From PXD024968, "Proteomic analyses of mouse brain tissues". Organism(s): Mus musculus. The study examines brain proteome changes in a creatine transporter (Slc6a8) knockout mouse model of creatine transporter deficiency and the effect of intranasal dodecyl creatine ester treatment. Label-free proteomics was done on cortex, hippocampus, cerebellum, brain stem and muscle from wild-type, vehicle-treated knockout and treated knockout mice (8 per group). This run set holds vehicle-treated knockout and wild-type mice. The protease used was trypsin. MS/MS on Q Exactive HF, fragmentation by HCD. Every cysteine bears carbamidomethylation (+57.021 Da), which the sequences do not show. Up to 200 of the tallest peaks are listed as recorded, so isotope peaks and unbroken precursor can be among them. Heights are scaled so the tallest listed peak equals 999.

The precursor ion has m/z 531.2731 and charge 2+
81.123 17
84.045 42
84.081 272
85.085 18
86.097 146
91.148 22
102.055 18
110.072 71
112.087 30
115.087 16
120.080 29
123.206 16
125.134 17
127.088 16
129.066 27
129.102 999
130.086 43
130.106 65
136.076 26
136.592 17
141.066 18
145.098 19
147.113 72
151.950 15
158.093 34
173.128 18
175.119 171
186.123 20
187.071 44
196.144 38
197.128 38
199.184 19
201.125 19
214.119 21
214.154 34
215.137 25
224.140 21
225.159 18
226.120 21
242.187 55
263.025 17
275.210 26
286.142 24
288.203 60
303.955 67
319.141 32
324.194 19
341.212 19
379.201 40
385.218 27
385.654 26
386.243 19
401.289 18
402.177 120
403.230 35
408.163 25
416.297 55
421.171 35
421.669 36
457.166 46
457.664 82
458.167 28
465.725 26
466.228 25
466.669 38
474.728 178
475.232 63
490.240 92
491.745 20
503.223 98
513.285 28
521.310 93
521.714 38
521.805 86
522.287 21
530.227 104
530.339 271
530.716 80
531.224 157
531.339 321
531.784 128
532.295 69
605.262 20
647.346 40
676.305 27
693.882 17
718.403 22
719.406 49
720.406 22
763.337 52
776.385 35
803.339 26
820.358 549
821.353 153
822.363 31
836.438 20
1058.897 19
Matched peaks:
ion	m/z
y7	820.358
Imm-K-17	84.081
y8(2+)	474.728
y1	175.119
Imm-L/I	86.097
y3	490.240
y8(2+)+i	475.232
b2	242.187
y6	763.337
Imm-E-18	84.045
y1-17	158.093
Imm-R-17	112.087
y5	676.305
y7-17	803.339
y8-18(2+)	465.725
y8-18(2+)+i	466.228
y4	605.262
b4	386.243
Imm-E	102.055
b2-17	225.159
Imm-K-17+i	85.085
Potential peptides: {"LKGSADWER": "confident"}
Molecular formula: C46H72N14O15; Share of listed intensity explained: 29%; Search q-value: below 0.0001